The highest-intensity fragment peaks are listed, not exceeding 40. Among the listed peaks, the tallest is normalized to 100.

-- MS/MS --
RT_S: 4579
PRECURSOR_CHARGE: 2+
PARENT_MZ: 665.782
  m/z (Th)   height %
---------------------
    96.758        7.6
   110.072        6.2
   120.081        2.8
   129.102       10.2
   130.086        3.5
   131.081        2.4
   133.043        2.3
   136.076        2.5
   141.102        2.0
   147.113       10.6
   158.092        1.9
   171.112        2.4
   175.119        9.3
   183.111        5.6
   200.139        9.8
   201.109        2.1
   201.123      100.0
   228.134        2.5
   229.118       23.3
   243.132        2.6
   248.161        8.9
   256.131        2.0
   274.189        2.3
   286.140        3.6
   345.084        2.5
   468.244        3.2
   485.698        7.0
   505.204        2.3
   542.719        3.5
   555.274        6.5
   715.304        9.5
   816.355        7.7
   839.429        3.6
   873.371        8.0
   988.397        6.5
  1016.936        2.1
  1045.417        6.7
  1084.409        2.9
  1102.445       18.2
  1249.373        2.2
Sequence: DLGGN[+0.9840]GTC[+57.0215]SGYTK
Reliability: almost certain
Explained intensity: 77% | Cleavages seen: 10 of 12 | Protein match: Isocitrate dehydrogenase [NAD] subunit, mitochondrial (TRIADDRAFT_54615, B3RSJ1) | Location: 361-373 | Precursor neutral mass: 1329.549 Da | Order not fixed by the main ion series: D1-L2, G10-Y11
Peaks accounted for: y1-H2O 129.102, y1-NH3 130.086, immonium C(cam) 133.043, immonium Y 136.076, y1 147.113, int(LG) 171.112, a2 201.123, int(LGG) 228.134, b2 229.118, y2 248.161, b3 286.140, y4 468.244, y9-H2O²⁺ 485.698, y11-H2O²⁺ 542.719, y5 555.274, y6 715.304, y7 816.355, y8 873.371, y9 988.397, y10 1045.417, y11 1102.445

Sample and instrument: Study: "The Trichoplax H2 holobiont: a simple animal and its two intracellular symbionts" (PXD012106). Sample source (organism): Trichoplax sp. H2. Sample conditions: material: whole animals. Cleaved with trypsin. MS instrument: Q Exactive | fragmentation: HCD.